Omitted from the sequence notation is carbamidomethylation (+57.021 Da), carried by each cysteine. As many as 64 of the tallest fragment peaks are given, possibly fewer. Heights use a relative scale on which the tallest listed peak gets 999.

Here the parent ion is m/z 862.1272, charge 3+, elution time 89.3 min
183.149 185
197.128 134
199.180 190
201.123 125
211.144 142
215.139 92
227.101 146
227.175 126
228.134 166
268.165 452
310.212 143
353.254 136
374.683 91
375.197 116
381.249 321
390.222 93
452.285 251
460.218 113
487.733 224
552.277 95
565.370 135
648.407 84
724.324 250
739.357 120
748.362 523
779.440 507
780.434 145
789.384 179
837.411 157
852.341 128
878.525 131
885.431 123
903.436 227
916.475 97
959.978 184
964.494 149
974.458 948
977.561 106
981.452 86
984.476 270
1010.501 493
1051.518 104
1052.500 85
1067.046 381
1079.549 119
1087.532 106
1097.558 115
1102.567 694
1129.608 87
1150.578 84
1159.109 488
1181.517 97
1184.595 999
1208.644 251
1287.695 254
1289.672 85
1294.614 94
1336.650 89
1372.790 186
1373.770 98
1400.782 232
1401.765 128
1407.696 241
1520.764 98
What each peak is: -
Top candidate: not identified
Measured neutral mass: 2583.360 Da

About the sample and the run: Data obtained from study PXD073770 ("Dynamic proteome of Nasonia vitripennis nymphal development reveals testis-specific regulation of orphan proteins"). Source organism: Nasonia vitripennis. The proteins were cleaved with trypsin. Spectrometer: Q Exactive HF.